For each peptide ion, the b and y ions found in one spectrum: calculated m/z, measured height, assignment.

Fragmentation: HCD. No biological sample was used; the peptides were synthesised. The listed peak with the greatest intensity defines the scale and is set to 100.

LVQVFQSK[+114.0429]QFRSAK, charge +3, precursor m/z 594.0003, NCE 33
-----
1340.707 <19> y10
1193.639 <23> y9
1065.580 <41> y8
978.548 <15> y7
833.955 <26> y13^2+
784.421 <94> y12^2+
736.410 <22> y6
720.391 <90> y11^2+
670.857 <100> y10^2+
608.352 <24> y5
597.323 <26> y9^2+
533.294 <25> y8^2+
461.283 <14> y4
341.218 <32> b3
305.182 <9> y3
218.150 <6> y2
213.160 <39> b2
147.113 <39> y1
-----

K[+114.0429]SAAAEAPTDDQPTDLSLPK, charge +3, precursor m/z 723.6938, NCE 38
-----
1329.653 <3> y12
1299.581 <2> b12
1228.606 <5> y11
1113.579 <4> y10
998.552 <3> y9
870.493 <67> y8
840.421 <2> b8
773.440 <16> y7
749.375 <3> y14^2+
743.368 <65> b7
713.857 <2> y13^2+
672.331 <34> b6
557.366 <16> y5
543.289 <23> b5
472.251 <19> b4
444.282 <15> y4
435.750 <9> y8^2+
401.214 <16> b3
372.188 <3> b7^2+
357.250 <13> y3
336.669 <2> b6^2+
330.177 <8> b2
244.166 <100> y2
147.113 <18> y1
-----

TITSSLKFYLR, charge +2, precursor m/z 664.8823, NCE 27
-----
1154.646 <3> b10
1114.625 <75> y9
1041.562 <1> b9
1013.578 <28> y8
926.546 <17> y7
878.498 <3> b8
839.514 <15> y6
726.430 <23> y5
614.358 <13> y10^2+
603.335 <1> b6
598.335 <22> y4
557.816 <100> y9^2+
507.293 <18> y8^2+
490.251 <2> b5
463.777 <4> y7^2+
451.266 <7> y3
316.187 <10> b3
288.203 <3> y2
215.139 <32> b2
175.119 <9> y1
-----

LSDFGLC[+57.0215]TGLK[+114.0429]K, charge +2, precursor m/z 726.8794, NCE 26
-----
990.540 <42> y8
933.519 <18> y7
820.435 <81> y6
660.404 <60> y5
633.324 <31> b6
559.356 <55> y4
520.240 <31> b5
502.335 <11> y3
463.219 <23> b4
389.251 <79> y2
316.150 <100> b3
201.123 <58> b2
147.113 <30> y1
-----

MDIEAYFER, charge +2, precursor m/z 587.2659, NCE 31
-----
1042.484 <45> y8
927.457 <48> y7
814.373 <100> y6
685.330 <92> y5
614.293 <42> y4
560.238 <2> b5
489.201 <4> b4
464.232 <1> y7^2+
451.230 <18> y3
360.159 <16> b3
304.162 <6> y2
247.075 <79> b2
175.119 <16> y1
-----

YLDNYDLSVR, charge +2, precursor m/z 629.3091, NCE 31
-----
1094.548 <13> y9
981.464 <100> y8
866.437 <30> y7
752.394 <19> y6
589.330 <29> y5
506.225 <2> b4
474.303 <27> y4
392.182 <9> b3
361.219 <14> y3
277.155 <17> b2
274.187 <4> y2
175.119 <9> y1
-----

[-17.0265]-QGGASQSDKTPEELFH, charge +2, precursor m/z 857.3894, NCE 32
-----
1558.702 <4> b15
1417.659 <1> y12
1411.634 <7> b14
1330.627 <1> y11
1298.550 <7> b13
1202.569 <11> y10
1169.507 <5> b12
1115.537 <5> y9
1000.510 <6> y8
943.412 <26> b10
872.415 <12> y7
842.364 <3> b9
771.367 <27> y6
714.269 <2> b8
709.333 <4> y12^2+
674.314 <2> y5
665.817 <2> y11^2+
601.788 <1> y10^2+
599.242 <8> b7
545.272 <5> y4
512.210 <5> b6
416.229 <8> y3
384.151 <13> b5
303.145 <38> y2
297.119 <18> b4
156.077 <100> y1
-----

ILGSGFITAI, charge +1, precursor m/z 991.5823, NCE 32
-----
878.498 <2> y9
860.488 <10> b9
789.451 <7> b8
765.414 <3> y8
688.403 <14> b7
575.319 <100> b6
428.250 <20> b5
417.271 <6> y4
371.229 <9> b4
304.187 <15> y3
284.197 <19> b3
227.175 <33> b2
203.139 <12> y2
132.102 <3> y1
-----

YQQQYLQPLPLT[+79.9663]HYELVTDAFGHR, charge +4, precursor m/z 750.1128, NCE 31
-----
1444.697 <8> y12
1307.638 <13> y11
1144.575 <26> y10
1023.496 <99> y17^2+
1015.532 <21> y9
952.452 <32> b7
918.427 <100> y15^2+
902.448 <20> y8
824.394 <28> b6
803.379 <63> y7
722.852 <6> y12^2+
711.310 <72> b5
702.332 <23> y6
682.666 <7> y17^3+
612.621 <8> y15^3+
587.305 <36> y5
548.246 <30> b4
451.728 <5> y8^2+
420.188 <21> b3
402.193 <9> y7^2+
369.199 <8> y3
292.129 <40> b2
175.119 <12> y1
-----

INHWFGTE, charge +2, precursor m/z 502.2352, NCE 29
-----
890.379 <10> y7
856.410 <18> b7
776.336 <3> y6
755.362 <34> b6
698.341 <28> b5
551.273 <26> b4
453.198 <4> y4
428.709 <4> b7^2+
365.193 <45> b3
306.130 <3> y3
249.108 <40> y2
228.134 <3> b2
148.060 <100> y1
-----

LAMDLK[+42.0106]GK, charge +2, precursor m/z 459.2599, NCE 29
-----
804.428 <53> y7
733.391 <100> y6
602.351 <67> y5
487.324 <51> y4
431.196 <10> b4
374.240 <35> y3
367.199 <10> y6^2+
185.128 <65> b2
147.113 <3> y1
-----

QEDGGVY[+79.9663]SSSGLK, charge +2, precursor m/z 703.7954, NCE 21
-----
1260.478 <2> b12
1149.482 <29> y11
1034.455 <18> y10
977.434 <16> y9
920.412 <20> y8
821.344 <100> y7
639.766 <2> y12^2+
586.247 <5> b6
578.314 <26> y6
575.245 <25> y11^2+
517.731 <16> y10^2+
491.282 <10> y5
489.221 <14> y9^2+
460.710 <4> y8^2+
430.157 <2> b4
404.250 <6> y4
373.135 <6> b3
317.218 <5> y3
258.108 <16> b2
147.113 <10> y1
-----

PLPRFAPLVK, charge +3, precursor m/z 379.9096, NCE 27
-----
892.540 <10> b8
682.404 <31> b6
520.834 <26> y9^2+
464.298 <100> b4
456.318 <4> y4
446.774 <3> b8^2+
390.232 <14> b7^2+
341.705 <13> b6^2+
246.181 <9> y2
211.144 <12> b2
147.113 <24> y1
-----

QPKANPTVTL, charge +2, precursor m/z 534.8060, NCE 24
-----
937.510 <2> b9
836.462 <26> b8
737.394 <7> b7
539.294 <2> b5
530.318 <7> y5
469.259 <13> b9^2+
418.735 <7> b8^2+
369.201 <6> b7^2+
332.218 <4> y3
233.150 <100> y2
132.102 <20> y1
-----